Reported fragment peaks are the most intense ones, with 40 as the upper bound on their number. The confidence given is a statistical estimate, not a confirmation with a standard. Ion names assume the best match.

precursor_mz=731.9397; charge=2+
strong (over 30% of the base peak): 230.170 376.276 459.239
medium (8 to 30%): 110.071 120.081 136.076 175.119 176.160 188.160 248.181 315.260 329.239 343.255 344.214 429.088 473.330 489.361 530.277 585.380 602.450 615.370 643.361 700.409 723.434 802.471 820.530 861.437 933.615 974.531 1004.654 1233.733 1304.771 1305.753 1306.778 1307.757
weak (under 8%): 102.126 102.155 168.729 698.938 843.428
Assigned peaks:
376.28 → y1 +K(+229.16)
489.36 → y2 +I
602.45 → y3 +I
820.53 → y5 +SM
933.62 → y6 +L
1004.65 → y7 +A
344.21 → b1 +(+229.16)-N
459.24 → b2 +D
530.28 → b3 +A
643.36 → b4 +L
861.44 → b6 +SM
974.53 → b7 +I
843.43 → b6-H2O
615.37 → a4
723.43 → precursor-NH3++
230.17 → tag ion
Peptide candidates:
#1 (+229.16)-NDALSMIIK(+229.16) [0.80]
#2 (+229.16)-NDAISMIIK(+229.16) [0.20]
Precursor neutral mass: 1461.865 Da

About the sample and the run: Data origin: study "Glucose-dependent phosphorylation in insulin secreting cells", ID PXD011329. This one is from Rattus norvegicus. Sample conditions: strain: INS-1E; material: cell lysate; medium: Krebs-Ringer bicarbonate HEPES buffer; multiplexed conditions: high glucose 16.7 mM and low glucose 2.5 mM at 5, 30 and 60 min. Protein digestion was performed with trypsin. These spectra were measured on LTQ Orbitrap Elite.